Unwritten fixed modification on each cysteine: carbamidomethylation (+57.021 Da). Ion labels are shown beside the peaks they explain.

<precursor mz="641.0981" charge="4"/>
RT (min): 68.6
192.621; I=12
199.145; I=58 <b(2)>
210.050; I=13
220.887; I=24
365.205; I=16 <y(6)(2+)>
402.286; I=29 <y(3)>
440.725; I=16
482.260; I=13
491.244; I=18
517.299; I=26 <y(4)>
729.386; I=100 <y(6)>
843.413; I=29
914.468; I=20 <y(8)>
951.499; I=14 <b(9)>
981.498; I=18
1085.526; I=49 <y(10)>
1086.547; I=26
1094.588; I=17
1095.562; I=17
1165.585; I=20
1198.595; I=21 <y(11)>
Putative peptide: VVAPTDPDRVVTIIGNANPDDKVR
Est. probability: 0.90
Cleavages seen: 8 of 23
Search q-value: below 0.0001
Organism: Streptococcus pneumoniae
Measured neutral mass: 2560.363 Da
Order not fixed by the main ion series: A3-R9, V10-I13, G15-N16, A17-N18, P19-D20, K22-R24

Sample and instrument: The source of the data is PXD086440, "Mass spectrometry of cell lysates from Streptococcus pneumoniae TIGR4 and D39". Species listed for the study: Streptococcus pneumoniae TIGR4 and Streptococcus pneumoniae D39. Recorded for this sample: strain: D39; genotype: wild type; material: cell lysate; extract: size-exclusion fractions 4-5, >10 kDa, SDS-PAGE band. Protease used: trypsin. Which instrument? Q Exactive HF.